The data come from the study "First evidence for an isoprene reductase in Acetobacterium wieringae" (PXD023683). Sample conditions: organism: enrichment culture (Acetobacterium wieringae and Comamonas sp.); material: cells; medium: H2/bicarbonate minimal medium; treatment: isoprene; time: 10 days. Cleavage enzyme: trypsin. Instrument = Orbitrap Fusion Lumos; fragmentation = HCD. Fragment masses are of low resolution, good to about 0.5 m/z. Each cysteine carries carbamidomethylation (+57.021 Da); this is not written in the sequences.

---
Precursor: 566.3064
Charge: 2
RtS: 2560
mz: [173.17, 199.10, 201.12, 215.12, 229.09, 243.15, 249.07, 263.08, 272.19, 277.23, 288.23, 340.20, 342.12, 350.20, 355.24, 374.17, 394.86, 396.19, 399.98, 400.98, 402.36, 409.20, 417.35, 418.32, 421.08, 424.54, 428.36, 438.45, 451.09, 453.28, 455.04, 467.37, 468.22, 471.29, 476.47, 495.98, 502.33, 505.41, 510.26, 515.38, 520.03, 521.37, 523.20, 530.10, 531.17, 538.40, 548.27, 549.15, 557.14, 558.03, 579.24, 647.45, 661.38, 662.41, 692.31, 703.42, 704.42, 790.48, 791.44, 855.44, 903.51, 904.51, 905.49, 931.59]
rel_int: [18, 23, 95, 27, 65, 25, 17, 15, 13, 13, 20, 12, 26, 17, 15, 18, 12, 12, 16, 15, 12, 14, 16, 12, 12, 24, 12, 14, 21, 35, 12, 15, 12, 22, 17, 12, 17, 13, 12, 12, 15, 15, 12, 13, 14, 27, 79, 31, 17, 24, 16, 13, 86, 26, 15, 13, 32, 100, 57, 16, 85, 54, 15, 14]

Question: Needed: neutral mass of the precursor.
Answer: Applying (m/z − 1.00728) × 2 yields 1130.598 Da.

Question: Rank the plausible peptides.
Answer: DLLELMEIR [almost certain]

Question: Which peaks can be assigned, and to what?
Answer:
288.23,y2
417.35,y3
548.27,y4
661.38,y5
790.48,y6
903.51,y7
229.09,b2
342.12,b3
471.29,b4
453.28,b4-H2O
201.12,a2
549.15,y4 13C
662.41,y5 13C
791.44,y6 13C
904.51,y7 13C

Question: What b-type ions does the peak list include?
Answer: b2, b3 and b4.